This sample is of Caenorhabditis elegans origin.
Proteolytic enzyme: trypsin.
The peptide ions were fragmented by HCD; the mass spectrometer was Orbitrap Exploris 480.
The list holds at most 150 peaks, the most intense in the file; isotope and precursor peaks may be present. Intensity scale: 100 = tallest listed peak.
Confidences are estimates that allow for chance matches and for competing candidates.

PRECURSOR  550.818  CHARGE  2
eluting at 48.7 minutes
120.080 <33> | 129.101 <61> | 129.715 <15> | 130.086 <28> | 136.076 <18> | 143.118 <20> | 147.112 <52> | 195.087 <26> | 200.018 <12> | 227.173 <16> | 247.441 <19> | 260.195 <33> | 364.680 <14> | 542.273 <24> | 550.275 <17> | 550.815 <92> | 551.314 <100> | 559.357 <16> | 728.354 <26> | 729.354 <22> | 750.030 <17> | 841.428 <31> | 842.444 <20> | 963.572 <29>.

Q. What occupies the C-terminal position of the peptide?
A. K = lysine.

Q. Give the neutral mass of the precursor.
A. The calculation (m/z − 1.00728) × 2 returns 1099.621 Da.

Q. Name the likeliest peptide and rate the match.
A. {"HGFTVWLLK": "near certain, 99%"}

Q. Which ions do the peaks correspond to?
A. F immonium 120.080; y1-H2O 129.101; y1-NH3 130.086; y1 147.112; b2 195.087; internal LL 227.173; y2 260.195; b6²⁺ 364.680; b5 542.273; prec²⁺ 550.815; prec²⁺ M+1 551.314; y4 559.357; b6 728.354; b6 M+1 729.354; b7 841.428; y8 963.572

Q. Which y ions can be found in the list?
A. y1, y2, y4 and y8.